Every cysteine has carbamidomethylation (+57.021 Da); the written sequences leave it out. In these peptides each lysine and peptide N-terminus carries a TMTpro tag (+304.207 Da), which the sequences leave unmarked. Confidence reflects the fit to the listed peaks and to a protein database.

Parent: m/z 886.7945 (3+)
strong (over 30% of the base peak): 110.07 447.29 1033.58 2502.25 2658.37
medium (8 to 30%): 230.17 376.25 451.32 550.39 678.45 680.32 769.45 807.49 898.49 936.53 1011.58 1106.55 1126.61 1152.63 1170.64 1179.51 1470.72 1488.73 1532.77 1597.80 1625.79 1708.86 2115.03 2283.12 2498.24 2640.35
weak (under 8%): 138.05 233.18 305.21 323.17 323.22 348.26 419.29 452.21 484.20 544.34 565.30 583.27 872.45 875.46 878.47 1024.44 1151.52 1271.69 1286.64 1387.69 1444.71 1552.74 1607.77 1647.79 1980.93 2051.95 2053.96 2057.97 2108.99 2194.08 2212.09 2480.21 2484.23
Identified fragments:
451.32,y1 +K
550.39,y2 +V
678.45,y3 +Q
807.49,y4 +E
936.53,y5 +E
1033.58,y6 +P
1170.64,y7 +H
1271.69,y8 +T
1532.77,y10 +CT
1647.79,y11 +D
2115.03,y15
2212.09,y16 +P
1106.55,y16^2
2283.12,y17 +A
376.25,b1 +A
447.29,b2 +A
544.34,b3 +P
769.45,b5 +PQ
898.49,b6 +E
1011.58,b7 +L
1126.61,b8 +D
1286.64,b9 +C
1387.69,b10 +T
1488.73,b11 +T
1625.79,b12 +H
1980.93,b15 +PEE
2108.99,b16 +Q
1152.63,y7-H2O
2194.08,y16-H2O
1470.72,b11-H2O
1607.77,b12-H2O
348.26,a1
419.29,a2
1597.80,a12
2658.37,p
323.17,int. PPQ
452.21,int. PPQE
484.20,int. PEEQ
565.30,int. PPQEL
583.27,int. PQELD
680.32,int. PPQELD
110.07,H immonium
305.21,cleaved tag
Top candidate: AAPPQELDCTTHPEEQVK
ID confidence: very strong, 99%
PTMs: only the fixed ones; Formula: C102[13C]14H186N26[15N]4O38S; Explained intensity: 78%; Protein match: Regulator of steroidogenic factor-1 (Q9JIK3)

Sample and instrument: Organism(s): Rattus norvegicus. Sample details: material: hippocampus; time: young adult (8 weeks old at start); tmt mix: ethanol gavage and water gavage rats; fraction: 13. For digestion, trypsin was used. The mass spectrometer was Q Exactive HF.